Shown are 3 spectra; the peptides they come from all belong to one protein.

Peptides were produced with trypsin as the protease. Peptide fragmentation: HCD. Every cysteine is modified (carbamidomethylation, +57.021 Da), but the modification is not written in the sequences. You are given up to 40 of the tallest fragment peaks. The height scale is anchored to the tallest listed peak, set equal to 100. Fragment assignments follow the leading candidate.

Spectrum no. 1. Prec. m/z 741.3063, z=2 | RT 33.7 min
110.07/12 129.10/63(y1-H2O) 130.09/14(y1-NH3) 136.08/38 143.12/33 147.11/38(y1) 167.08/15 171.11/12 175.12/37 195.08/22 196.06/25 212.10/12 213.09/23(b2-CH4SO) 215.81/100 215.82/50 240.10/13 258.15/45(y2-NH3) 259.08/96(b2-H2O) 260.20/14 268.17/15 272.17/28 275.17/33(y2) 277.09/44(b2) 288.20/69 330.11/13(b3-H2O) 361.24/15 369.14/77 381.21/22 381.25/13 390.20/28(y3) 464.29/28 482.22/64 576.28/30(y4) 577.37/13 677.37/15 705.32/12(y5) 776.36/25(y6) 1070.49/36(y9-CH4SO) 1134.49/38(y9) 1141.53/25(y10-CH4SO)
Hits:
1) EM(+15.99)APNM(+15.99)AEWDQK, probability 99%

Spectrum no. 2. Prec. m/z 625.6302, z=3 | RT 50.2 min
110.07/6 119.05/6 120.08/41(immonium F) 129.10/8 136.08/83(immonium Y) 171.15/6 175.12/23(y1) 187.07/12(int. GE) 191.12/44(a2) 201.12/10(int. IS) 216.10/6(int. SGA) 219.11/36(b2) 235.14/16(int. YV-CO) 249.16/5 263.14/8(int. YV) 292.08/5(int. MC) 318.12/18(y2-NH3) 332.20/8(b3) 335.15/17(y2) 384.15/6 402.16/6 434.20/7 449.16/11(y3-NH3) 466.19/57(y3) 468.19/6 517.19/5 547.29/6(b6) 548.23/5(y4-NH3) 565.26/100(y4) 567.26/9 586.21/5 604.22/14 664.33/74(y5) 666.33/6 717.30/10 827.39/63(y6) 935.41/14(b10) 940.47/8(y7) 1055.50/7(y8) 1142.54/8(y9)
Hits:
1) AFISGAGESDIYVVMCR, probability 99%

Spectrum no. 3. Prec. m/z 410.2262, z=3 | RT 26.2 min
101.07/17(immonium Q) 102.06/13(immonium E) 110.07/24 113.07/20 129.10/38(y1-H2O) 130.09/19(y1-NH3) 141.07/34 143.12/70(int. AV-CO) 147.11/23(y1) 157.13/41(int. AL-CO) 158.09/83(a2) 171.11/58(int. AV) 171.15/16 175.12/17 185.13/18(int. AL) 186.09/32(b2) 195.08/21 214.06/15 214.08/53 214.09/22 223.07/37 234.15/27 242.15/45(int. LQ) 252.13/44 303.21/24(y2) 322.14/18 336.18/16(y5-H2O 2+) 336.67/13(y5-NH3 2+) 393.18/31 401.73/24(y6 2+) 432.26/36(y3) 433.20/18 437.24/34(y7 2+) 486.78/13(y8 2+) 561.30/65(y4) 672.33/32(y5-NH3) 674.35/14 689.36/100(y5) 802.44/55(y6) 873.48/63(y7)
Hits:
1) NAAVALQEERK, probability 99%

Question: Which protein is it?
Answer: Isobutyryl-CoA dehydrogenase, mitochondrial (ACAD8, Q9UKU7, Homo sapiens).

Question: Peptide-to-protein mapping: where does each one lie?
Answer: EMAPNMAEWDQK (59-70), AFISGAGESDIYVVMCR (190-206), NAAVALQEERK (335-345).

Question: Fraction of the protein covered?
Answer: Coverage = 40/415 residues = 10%.